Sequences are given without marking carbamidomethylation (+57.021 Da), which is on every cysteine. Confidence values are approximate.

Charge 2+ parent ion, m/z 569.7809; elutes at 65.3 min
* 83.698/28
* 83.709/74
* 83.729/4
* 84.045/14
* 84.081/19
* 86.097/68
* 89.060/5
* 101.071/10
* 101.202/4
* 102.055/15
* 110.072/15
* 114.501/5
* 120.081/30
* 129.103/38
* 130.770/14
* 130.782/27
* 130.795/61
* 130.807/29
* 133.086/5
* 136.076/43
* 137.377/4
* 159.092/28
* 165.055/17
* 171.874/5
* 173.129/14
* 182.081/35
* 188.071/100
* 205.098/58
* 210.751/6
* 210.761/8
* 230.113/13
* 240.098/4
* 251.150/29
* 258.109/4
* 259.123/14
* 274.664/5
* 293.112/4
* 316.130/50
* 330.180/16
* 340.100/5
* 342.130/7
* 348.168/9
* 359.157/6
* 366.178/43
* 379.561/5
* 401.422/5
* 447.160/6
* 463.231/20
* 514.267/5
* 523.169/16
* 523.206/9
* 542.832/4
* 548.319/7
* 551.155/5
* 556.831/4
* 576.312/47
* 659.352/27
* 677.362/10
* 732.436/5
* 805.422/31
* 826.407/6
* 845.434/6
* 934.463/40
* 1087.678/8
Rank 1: HLDPITQEW
ID confidence: 0.99
Precursor error: +1.6 ppm | Bond coverage: 7 of 8 | Protein match: Oxysterol-binding protein-related protein 5 (OSBPL5, Q9H0X9) | Residues: 697-705 | Organism: Homo sapiens | Order not fixed by the main ion series: H1-L2
Marked peaks:
imm E-H2O	84.05
imm L/I	86.10
imm Q	101.07
imm E	102.06
imm H	110.07
imm W	159.09
y1	205.10
b2	251.15
y2-H2O	316.13
b6-H2O++	330.18
b3-H2O	348.17
internal-TQE	359.16
b3	366.18
b4	463.23
a5	548.32
b5	576.31
b6-H2O	659.35
b6	677.36
b7	805.42
b8	934.46

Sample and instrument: Sample from Homo sapiens. Sample conditions: strain: Fibro-iPSC; material: cells; treatment: interferon gamma; dose: 40 ng/mL; time: 72 hours; extract: MHC class I immunoprecipitation (W6/32). The peptides were measured without protease digestion. Source instrument: Q Exactive HF.